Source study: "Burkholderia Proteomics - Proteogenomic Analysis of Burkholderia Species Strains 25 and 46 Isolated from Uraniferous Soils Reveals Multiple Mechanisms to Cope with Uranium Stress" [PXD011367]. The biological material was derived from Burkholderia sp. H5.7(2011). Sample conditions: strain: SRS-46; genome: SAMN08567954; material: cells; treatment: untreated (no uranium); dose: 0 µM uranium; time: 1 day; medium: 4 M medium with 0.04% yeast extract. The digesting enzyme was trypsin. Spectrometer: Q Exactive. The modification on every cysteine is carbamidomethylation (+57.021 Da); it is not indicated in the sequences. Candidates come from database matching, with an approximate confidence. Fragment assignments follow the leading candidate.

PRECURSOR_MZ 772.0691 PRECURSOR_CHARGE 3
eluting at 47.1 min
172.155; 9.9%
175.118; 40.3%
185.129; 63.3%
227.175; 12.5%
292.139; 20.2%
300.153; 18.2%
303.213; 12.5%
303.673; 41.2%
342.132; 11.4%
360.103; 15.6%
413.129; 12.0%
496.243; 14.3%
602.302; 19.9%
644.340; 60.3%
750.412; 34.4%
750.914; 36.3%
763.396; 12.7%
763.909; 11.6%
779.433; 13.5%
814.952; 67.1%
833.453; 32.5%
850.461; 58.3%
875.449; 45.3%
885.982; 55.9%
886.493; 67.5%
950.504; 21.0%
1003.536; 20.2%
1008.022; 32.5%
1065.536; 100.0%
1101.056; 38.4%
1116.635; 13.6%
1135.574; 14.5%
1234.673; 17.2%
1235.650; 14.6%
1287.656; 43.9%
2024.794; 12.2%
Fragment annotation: {"y1 +R": 175.118, "y2 +K": 303.213, "y7": 875.449, "y8 +K": 1003.536, "y9 +I": 1116.635, "y13++": 779.433, "y14++ +A": 814.952, "y15++ +A": 850.461, "y16++ +A": 885.982, "y17++ +E": 950.504, "y18++ +D": 1008.022, "y19++ +D": 1065.536, "y20++ +A": 1101.056, "b2 +LA": 185.129, "b3 +D": 300.153, "int(DDE)": 360.103}
Leading candidate: LADDEAAAQLEAIKNSIEEKR
Chance of being right: 0.99
Competing matches: none found
Mods: none
Precursor mass error: +1.8 ppm
Bonds covered: 13 of 20
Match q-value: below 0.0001
Stretches of unproven order: Q9-A12, N15-E19